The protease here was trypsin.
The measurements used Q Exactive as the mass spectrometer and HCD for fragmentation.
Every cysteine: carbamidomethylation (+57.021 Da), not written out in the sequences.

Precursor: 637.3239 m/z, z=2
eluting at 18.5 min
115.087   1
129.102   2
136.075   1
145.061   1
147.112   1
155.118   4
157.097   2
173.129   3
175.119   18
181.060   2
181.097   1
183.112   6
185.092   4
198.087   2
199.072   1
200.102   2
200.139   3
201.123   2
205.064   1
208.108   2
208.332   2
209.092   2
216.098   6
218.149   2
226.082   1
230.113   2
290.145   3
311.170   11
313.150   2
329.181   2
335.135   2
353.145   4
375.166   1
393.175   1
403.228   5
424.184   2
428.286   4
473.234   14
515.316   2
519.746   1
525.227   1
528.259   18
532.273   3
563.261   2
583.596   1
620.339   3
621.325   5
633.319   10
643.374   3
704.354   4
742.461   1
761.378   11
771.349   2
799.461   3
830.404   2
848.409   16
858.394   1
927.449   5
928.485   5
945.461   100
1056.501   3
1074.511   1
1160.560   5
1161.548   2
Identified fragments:
175.119,y1 +R
290.145,y2 +D
403.228,y3 +I
532.273,y4 +E
633.319,y5 +T
704.354,y6 +A
761.378,y7 +G
848.409,y8 +S
945.461,y9 +P
473.234,y9++
1160.560,y11 +SQ
201.123,b2 +IS
329.181,b3 +Q
830.404,y8-H2O
927.449,y9-H2O
1056.501,y10-NH3
528.259,y10-H2O++
183.112,b2-H2O
311.170,b3-H2O
173.129,a2
145.061,int SG
157.097,int PS-CO
185.092,int PS
198.087,int SQ-H2O
216.098,int SQ
230.113,int GAT
313.150,int SQP
Suggested sequence: ISQPSGATEIDR
Certainty: 99%
PTMs: none
Elemental formula: C52H88N16O21
Intensity explained: 77%
Bond coverage: 11 of 11
Measured neutral mass: 1272.633 Da